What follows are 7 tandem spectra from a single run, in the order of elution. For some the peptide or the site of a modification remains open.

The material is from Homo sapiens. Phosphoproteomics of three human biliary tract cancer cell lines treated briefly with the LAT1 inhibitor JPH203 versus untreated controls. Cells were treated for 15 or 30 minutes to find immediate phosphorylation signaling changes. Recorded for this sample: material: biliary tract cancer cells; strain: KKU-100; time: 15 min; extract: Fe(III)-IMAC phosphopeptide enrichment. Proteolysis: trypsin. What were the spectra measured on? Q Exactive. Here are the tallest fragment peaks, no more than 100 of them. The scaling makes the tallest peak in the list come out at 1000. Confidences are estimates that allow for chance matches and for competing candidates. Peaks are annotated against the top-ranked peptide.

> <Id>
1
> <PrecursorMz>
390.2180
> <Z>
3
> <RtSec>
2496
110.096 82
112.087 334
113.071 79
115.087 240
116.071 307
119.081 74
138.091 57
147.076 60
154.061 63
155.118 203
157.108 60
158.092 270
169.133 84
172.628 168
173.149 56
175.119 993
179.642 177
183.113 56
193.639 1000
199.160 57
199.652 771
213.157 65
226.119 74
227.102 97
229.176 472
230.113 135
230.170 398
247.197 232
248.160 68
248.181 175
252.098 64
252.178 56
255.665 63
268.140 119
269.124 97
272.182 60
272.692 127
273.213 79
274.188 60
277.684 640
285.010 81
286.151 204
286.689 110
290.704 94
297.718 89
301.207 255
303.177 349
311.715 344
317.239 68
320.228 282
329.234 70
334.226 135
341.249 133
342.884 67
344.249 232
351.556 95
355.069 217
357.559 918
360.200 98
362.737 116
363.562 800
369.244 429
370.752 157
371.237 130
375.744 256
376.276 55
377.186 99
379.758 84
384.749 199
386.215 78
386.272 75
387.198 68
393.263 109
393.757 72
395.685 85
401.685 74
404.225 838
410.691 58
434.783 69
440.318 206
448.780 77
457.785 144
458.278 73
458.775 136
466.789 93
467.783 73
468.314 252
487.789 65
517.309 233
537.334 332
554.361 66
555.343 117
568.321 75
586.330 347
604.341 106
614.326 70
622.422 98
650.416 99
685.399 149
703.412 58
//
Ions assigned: 175.12 y(1) +R, 303.18 y(2) +Q, 404.23 y(3) +T, 517.31 y(4) +L, 386.27 b(1) +(+229.16)-R, 193.64 b(1)^2+, 157.11 y(1)-H2O, 158.09 y(1)-NH3, 286.15 y(2)-NH3, 386.22 y(3)-H2O, 387.20 y(3)-NH3, 586.33 y(5)-H3PO4, 685.40 y(6)-H3PO4, 468.31 b(2)-NH3, 554.36 b(3)-H3PO4, 277.68 b(3)-H3PO4^2+, 334.23 b(4)-H3PO4^2+, 384.75 b(5)-H3PO4^2+, 448.78 b(6)-H3PO4^2+, 357.56 parent-H3PO4^3+, 112.09 R-NH3 immonium, 230.17 intact tag
Call: (+229.16)-RVS(+79.97)LTQR [99%]
Modified residues: a TMT 6/10/11-plex tag on the N-terminus and phosphorylation on S3 | Formula: C43[13C]4H87N15[15N]O16P | Calculated mass: 1167.6328 Da | Intensity explained: 41% | Protein: Protein phosphatase 1 regulatory subunit 16A (PPP1R16A, Q96I34)

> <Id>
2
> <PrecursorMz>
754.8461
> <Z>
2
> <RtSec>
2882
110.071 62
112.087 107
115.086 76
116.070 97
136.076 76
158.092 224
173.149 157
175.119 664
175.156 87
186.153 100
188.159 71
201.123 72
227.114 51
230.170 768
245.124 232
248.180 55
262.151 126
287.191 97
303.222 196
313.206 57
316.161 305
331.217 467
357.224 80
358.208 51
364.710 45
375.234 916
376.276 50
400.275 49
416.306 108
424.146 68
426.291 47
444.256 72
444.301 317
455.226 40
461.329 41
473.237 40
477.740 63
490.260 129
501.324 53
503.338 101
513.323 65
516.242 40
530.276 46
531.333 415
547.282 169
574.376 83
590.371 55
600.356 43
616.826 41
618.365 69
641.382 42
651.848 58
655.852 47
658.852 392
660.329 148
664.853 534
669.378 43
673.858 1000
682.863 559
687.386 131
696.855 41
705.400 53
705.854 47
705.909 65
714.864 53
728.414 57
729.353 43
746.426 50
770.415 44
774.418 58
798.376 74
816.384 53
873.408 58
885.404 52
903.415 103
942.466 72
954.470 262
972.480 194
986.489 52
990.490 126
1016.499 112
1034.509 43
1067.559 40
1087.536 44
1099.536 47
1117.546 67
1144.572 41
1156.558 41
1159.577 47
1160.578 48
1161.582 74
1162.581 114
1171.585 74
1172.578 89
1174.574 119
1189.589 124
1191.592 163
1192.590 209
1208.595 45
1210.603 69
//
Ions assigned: 175.12 y(1) +R, 262.15 y(2) +S, 375.23 y(3) +L, 490.26 y(4) +D, 331.22 b(1) +(+229.16)-T, 444.30 b(2) +L, 531.33 b(3) +S, 618.37 b(4) +S, 705.40 b(5) +S, 158.09 y(1)-NH3, 245.12 y(2)-NH3, 357.22 y(3)-H2O, 358.21 y(3)-NH3, 473.24 y(4)-NH3, 426.29 b(2)-H2O, 513.32 b(3)-H2O, 600.36 b(4)-H2O, 687.39 b(5)-H2O, 774.42 b(6)-H3PO4, 303.22 a(1), 416.31 a(2), 503.34 a(3), 590.37 a(4), 705.85 parent-H3PO4^2+, 112.09 R-NH3 immonium, 230.17 intact tag
Call: (+229.16)-TLSSSS(+79.97)M(+15.99)DLSR [70%] / (+229.16)-TLSSS(+79.97)SM(+15.99)DLSR [25%]
Localization is not certain.
Protein: Kinesin light chain 2 (KLC2, Q9H0B6)

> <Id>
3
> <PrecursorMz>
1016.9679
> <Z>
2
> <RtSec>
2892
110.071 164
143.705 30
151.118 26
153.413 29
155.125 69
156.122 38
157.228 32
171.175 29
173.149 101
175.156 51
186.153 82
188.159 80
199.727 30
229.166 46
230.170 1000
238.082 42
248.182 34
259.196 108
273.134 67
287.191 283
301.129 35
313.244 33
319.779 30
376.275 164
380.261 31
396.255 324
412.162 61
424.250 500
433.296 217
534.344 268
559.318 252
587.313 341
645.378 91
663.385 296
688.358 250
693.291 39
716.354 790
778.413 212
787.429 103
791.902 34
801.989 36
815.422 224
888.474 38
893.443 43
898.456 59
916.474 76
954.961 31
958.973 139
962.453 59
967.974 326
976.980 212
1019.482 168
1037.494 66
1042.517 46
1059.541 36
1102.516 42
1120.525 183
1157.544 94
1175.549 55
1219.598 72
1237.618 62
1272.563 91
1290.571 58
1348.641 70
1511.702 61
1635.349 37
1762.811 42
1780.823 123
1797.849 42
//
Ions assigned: 376.28 y(1) +K(+229.16), 433.30 y(2) +G, 534.34 y(3) +T, 663.39 y(4) +E, 778.41 y(5) +D, 893.44 y(6) +D, 287.19 b(1) +(+229.16)-G, 424.25 b(2) +H, 587.31 b(3) +Y, 716.35 b(4) +E, 815.42 b(5) +V, 916.47 b(6) +T, 645.38 y(4)-H2O, 962.45 y(7)-H3PO4, 1019.48 y(8)-H3PO4, 1120.53 y(9)-H3PO4, 1219.60 y(10)-H3PO4, 1348.64 y(11)-H3PO4, 1511.70 y(12)-H3PO4, 898.46 b(6)-H2O, 1042.52 b(8)-H3PO4, 1157.54 b(9)-H3PO4, 1272.56 b(10)-H3PO4, 259.20 a(1), 396.26 a(2), 559.32 a(3), 688.36 a(4), 787.43 a(5), 888.47 a(6), 967.97 parent-H3PO4^2+, 273.13 HY-CO internal, 301.13 HY internal, 110.07 H immonium, 230.17 intact tag
Call: (+229.16)-GHYEVTGS(+79.97)DDETGK(+229.16) [98%]
Modified residues: a TMT 6/10/11-plex tag on the N-terminus, phosphorylation on S8 and a TMT 6/10/11-plex tag on K14 | Formula: C77[13C]8H132N19[15N]2O34P | Calculated mass: 2031.9192 Da | Intensity explained: 79% | Protein: Neuroblast differentiation-associated protein AHNAK (AHNAK, Q09666)

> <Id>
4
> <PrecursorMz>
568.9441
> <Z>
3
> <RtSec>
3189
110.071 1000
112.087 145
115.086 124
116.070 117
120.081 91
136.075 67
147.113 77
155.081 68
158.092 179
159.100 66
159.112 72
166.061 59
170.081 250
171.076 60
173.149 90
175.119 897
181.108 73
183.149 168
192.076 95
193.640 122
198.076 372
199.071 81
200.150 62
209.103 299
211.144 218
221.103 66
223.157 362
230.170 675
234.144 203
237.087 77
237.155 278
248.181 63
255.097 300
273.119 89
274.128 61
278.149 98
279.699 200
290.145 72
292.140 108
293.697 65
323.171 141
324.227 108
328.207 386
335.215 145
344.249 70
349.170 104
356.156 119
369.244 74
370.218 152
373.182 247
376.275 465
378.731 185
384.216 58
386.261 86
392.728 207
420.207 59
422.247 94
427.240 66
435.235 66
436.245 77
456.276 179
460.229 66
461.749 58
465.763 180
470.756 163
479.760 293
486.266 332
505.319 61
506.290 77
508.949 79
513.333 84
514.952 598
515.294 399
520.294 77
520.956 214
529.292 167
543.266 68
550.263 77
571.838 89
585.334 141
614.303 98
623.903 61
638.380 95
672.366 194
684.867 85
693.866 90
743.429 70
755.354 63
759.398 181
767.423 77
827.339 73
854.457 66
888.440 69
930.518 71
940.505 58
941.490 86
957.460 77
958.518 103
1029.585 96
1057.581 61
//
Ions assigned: 175.12 y(1) +R, 290.15 y(2) +D, 550.26 y(4) +IM(+15.99), 193.64 b(1)^2+ +(+229.16)-R, 237.16 b(2)^2+ +S, 293.70 b(3)^2+ +L, 158.09 y(1)-NH3, 273.12 y(2)-NH3, 373.18 y(3)-CH4SO, 486.27 y(4)-CH4SO, 585.33 y(5)-CH4SO, 672.37 y(6)-CH4SO, 759.40 y(7)-CH4SO, 888.44 y(8)-CH4SO, 456.28 b(2)-NH3, 328.21 b(4)-H3PO4^2+, 392.73 b(5)-H3PO4^2+, 436.25 b(6)-H3PO4^2+, 958.52 b(7)-H3PO4, 479.76 b(7)-H3PO4^2+, 1057.58 b(8)-H3PO4, 529.29 b(8)-H3PO4^2+, 112.09 R-NH3 immonium, 230.17 intact tag
Call: (+229.16)-RSLS(+79.97)ESSVIM(+15.99)DR [98%]
Modified residues: a TMT 6/10/11-plex tag on the N-terminus, phosphorylation on S4 and oxidation on M10 | Formula: C63[13C]4H119N19[15N]O27PS | Calculated mass: 1703.8116 Da | Intensity explained: 33% | Protein: Zinc finger protein 106 (ZNF106, Q9H2Y7)

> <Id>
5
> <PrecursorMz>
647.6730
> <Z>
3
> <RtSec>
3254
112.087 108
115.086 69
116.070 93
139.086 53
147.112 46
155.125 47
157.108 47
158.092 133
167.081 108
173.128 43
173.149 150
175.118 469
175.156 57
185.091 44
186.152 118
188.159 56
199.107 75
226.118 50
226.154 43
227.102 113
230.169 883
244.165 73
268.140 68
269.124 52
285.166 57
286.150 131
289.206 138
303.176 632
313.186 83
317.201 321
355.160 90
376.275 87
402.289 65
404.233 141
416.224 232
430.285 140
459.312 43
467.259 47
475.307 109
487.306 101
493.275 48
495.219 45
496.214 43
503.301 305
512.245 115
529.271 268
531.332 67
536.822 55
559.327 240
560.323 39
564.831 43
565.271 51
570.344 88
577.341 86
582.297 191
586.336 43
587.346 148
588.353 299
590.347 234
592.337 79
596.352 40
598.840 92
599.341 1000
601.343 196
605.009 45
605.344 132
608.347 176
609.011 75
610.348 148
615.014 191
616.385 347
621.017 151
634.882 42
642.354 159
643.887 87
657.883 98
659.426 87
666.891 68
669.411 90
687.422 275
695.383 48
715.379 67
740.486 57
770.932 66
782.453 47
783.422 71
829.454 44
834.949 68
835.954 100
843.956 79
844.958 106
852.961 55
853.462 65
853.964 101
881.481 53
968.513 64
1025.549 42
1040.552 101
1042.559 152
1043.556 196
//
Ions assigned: 175.12 y(1) +R, 303.18 y(2) +Q, 529.27 y(4) +PE, 642.35 y(5) +I, 564.83 y(7)^2+ +K(+229.16)E, 608.35 y(8)^2+ +S, 317.20 b(1) +(+229.16)-S, 430.29 b(2) +L, 559.33 b(3) +E, 157.11 y(1)-H2O, 158.09 y(1)-NH3, 285.17 y(2)-H2O, 286.15 y(2)-NH3, 512.25 y(4)-NH3, 599.34 y(8)-H2O^2+, 715.38 b(5)-H3PO4, 536.82 b(6)-H3PO4^2+, 601.34 b(7)-H3PO4^2+, 657.88 b(8)-H3PO4^2+, 770.93 b(10)-H3PO4^2+, 289.21 a(1), 402.29 a(2), 531.33 a(3), 615.01 parent-H3PO4^3+, 355.16 PEQ internal, 687.42 SK(+229.16)EI internal, 112.09 R-NH3 immonium, 230.17 intact tag
Call: (+229.16)-SLES(+79.97)SK(+229.16)EIPEQR [60%] / (+229.16)-SLESS(+79.97)K(+229.16)EIPEQR [40%]
Localization is not certain.
Protein: R-spondin-3 (RSPO3, Q9BXY4)

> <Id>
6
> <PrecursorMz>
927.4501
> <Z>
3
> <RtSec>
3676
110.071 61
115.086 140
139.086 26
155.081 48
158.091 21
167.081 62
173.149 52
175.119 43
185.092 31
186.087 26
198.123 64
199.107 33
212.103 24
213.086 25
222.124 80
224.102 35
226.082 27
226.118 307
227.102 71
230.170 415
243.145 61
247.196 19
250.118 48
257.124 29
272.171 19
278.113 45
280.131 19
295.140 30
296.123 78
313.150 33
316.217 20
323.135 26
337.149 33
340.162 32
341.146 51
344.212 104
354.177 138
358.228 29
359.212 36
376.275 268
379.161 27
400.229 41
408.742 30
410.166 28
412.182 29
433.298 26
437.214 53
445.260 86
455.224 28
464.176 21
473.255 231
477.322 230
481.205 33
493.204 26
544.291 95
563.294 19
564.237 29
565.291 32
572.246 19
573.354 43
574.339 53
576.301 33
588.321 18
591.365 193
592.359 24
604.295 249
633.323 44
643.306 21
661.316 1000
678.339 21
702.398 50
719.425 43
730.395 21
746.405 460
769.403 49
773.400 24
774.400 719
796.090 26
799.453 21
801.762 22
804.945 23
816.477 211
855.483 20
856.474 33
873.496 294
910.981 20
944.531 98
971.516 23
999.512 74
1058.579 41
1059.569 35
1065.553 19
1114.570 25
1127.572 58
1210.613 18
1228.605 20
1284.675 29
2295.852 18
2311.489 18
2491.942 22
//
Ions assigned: 376.28 y(1) +K(+229.16), 477.32 y(2) +T, 591.37 y(3) +N, 719.43 y(4) +Q, 816.48 y(5) +P, 408.74 y(5)^2+, 873.50 y(6) +G, 944.53 y(7) +A, 1058.58 y(8) +N, 1284.68 y(10) +PE, 344.21 b(1) +(+229.16)-N, 473.26 b(2) +E, 604.30 b(3) +M, 661.32 b(4) +G, 774.40 b(5) +I, 999.51 b(7) +PQ, 1127.57 b(8) +Q, 573.35 y(3)-H2O, 574.34 y(3)-NH3, 702.40 y(4)-NH3, 799.45 y(5)-NH3, 400.23 y(5)-NH3^2+, 855.48 y(6)-H2O, 856.47 y(6)-NH3, 643.31 b(4)-H2O, 1210.61 b(9)-H2O, 316.22 a(1), 445.26 a(2), 576.30 a(3), 633.32 a(4), 746.41 a(5), 971.52 a(7), 155.08 GP internal, 158.09 NA-CO internal, 186.09 NA internal, 198.12 PQ-CO internal, 199.11 PE-CO internal, 226.12 PQ internal, 227.10 PE internal, 257.12 QQ internal, 323.14 PEN-H2O internal, 340.16 PQN internal, 341.15 PEN internal, 354.18 PQQ internal, 412.18 PENA internal, 455.22 PQQT internal, 230.17 intact tag
Call: (+229.16)-NEMGIPQQTTS(+79.97)PENAGPQNTK(+229.16) [85%] / (+229.16)-NEMGIPQQTT(+79.97)SPENAGPQNTK(+229.16) [10%]
Localization is not certain.
Modified residues: a TMT 6/10/11-plex tag on the N-terminus, phosphorylation on S11 and a TMT 6/10/11-plex tag on K21 | Formula: C107[13C]8H189N30[15N]2O43PS | Calculated mass: 2779.3254 Da | Intensity explained: 77% | Protein: Disks large-associated protein 5 (DLGAP5, Q15398)

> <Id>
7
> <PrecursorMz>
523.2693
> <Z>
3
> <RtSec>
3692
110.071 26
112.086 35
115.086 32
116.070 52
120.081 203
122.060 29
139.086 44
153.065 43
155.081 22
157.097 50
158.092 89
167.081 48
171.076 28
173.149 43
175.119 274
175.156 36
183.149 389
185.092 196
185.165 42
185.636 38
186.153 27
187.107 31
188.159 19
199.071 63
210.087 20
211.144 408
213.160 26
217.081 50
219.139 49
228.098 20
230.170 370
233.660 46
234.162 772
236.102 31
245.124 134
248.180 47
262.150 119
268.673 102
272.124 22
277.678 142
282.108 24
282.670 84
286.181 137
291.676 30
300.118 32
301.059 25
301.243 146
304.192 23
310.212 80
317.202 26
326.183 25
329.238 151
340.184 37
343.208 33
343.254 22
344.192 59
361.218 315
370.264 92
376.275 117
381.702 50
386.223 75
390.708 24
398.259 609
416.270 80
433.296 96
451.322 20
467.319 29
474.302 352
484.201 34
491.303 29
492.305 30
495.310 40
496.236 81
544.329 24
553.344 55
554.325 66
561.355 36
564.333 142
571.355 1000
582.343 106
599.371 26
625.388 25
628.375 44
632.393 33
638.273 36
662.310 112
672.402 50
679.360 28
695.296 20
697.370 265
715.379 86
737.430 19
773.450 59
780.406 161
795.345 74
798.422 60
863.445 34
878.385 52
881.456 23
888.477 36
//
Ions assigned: 175.12 y(1) +R, 262.15 y(2) +S, 361.22 y(3) +V, 474.30 y(4) +L, 571.36 y(5) +P, 286.18 y(5)^2+, 672.40 y(6) +T, 773.45 y(7) +T, 888.48 y(8) +D, 329.24 b(1) +(+229.16)-V, 496.24 b(2) +S(+79.97), 795.35 b(5) +PSD, 158.09 y(1)-NH3, 245.12 y(2)-NH3, 343.21 y(3)-H2O, 344.19 y(3)-NH3, 553.34 y(5)-H2O, 554.33 y(5)-NH3, 398.26 b(2)-H3PO4, 495.31 b(3)-H3PO4, 582.34 b(4)-H3PO4, 662.31 b(4)-H2O, 697.37 b(5)-H3PO4, 798.42 b(6)-H3PO4, 878.39 b(6)-H2O, 301.24 a(1), 157.10 PS-CO internal, 167.08 PS-H2O internal, 183.15 PL-CO internal, 185.09 PS internal, 185.17 LV-CO internal, 187.11 VS internal, 199.07 DT-H2O internal, 211.14 PL internal, 213.16 LV internal, 217.08 DT internal, 282.11 PSD-H2O internal, 300.12 PSD internal, 310.21 PLV internal, 112.09 R-NH3 immonium, 230.17 intact tag
Call: (+229.16)-VS(+79.97)PSDTTPLVSR [98%]
Modified residues: a TMT 6/10/11-plex tag on the N-terminus and phosphorylation on S2 | Formula: C61[13C]4H112N16[15N]O25P | Calculated mass: 1566.7857 Da | Intensity explained: 64% | Protein: Chromodomain-helicase-DNA-binding protein 8 (CHD8, Q9HCK8)